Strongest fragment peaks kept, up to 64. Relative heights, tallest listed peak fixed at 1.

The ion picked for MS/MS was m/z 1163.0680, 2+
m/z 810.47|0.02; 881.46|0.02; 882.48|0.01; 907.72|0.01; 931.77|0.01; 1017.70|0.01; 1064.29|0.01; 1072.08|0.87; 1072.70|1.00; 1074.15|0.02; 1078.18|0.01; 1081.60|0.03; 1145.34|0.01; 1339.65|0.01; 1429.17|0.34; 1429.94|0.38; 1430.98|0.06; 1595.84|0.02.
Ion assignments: {"y8": 810.47, "y9": 881.46}
Best candidate: M(ox)VGGGAVAAGGAASGGSAVASLGGASYR
Confidence in the match: uncertain, 60%
Alternative assignments: none found

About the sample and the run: Sampled organism(s): Chlamydomonas reinhardtii. Co-fractionation mass spectrometry (CF-MS) of Chlamydomonas reinhardtii native protein extracts, used to find conserved plant protein complexes. Whole-organism extract of strain UTEX 90 was separated by size exclusion and by ion exchange chromatography. An attempted nuclear extract of the cell-wall-less strain UTEX 2337 was separated by size exclusion. Each fraction was analysed by LC-MS/MS. The sample: run type: fraction series; strain: UTEX 2337 (cell wall-less); material: whole cells; extract: nuclear extract (CelLytic PN kit); method: size exclusion fractionation (BioSep-SEC-s4000), Orbitrap Fusion; fraction: 14. The protease used was trypsin. Expect fragment mass errors of up to 0.5 m/z.